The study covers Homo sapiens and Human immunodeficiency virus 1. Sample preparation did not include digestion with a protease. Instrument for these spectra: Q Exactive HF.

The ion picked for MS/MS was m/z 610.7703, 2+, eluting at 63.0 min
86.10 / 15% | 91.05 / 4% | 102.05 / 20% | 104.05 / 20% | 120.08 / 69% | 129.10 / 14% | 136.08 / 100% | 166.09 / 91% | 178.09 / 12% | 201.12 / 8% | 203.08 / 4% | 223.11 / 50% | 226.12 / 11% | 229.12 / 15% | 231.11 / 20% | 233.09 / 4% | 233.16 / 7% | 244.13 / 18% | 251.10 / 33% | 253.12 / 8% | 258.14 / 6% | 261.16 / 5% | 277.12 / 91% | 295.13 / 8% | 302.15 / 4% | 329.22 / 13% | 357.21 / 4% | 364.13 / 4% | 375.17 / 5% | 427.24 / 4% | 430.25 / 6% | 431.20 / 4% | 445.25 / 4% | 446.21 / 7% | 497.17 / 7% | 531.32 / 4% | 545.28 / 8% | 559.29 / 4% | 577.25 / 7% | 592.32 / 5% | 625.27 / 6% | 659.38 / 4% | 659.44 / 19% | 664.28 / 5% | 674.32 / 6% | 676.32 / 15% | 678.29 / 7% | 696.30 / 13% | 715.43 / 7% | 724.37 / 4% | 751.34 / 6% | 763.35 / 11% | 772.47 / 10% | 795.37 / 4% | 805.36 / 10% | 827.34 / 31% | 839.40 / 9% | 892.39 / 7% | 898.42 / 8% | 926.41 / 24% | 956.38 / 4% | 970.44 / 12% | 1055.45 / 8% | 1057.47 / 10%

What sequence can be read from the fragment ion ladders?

With a charge of 2+, the precursor at m/z 610.7703 amounts to 1219.526 Da as a neutral molecule.

y series, read from the C-terminus, beginning at water plus a proton (19.018):
y1 166.09: +147.07 = F
y2 295.13: +129.04 = E
y 724.37: +429.24 = a gap (residues unknown)
y 839.40: +115.03 = D
y 970.44: +131.04 = M
y 1057.47: +87.03 = S
From the last y ion to the whole peptide (MH+): 163.06 = Y

Beginning at a proton (1.007), read the b ions from the N-terminus:
b2 251.10: +250.09 = maybe C + F, or S + Y; order not shown
b4 497.17: +246.07 = maybe D + M; order not shown
b5 625.27: +128.10 = K
b6 696.30: +71.03 = A
b7 827.34: +131.04 = M
b8 926.41: +99.07 = V
b9 1055.45: +129.04 = E
From the last b ion to the whole peptide (MH+ - H2O): 147.07 = F

The spectrum matches YSMDKAMVEF, whose calculated mass is 1219.525 Da.

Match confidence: 99%
Annotated peaks: {"102.05": "imm E", "104.05": "imm M", "120.08": "imm F", "136.08": "imm Y", "166.09": "y1", "201.12": "internal-VE-28", "203.08": "internal-AM", "223.11": "a2", "229.12": "internal-VE", "233.09": "b2-18", "244.13": "internal-DK", "251.10": "b2", "277.12": "y2-18", "295.13": "y2", "302.15": "internal-AMV", "364.13": "b3-18", "375.17": "internal-MDK", "430.25": "internal-KAMV", "431.20": "internal-AMVE", "446.21": "internal-MDKA", "497.17": "b4", "625.27": "b5", "678.29": "b6-18", "696.30": "b6", "724.37": "y6", "827.34": "b7", "839.40": "y7", "898.42": "a8", "926.41": "b8", "970.44": "y8", "1055.45": "b9", "1057.47": "y9"}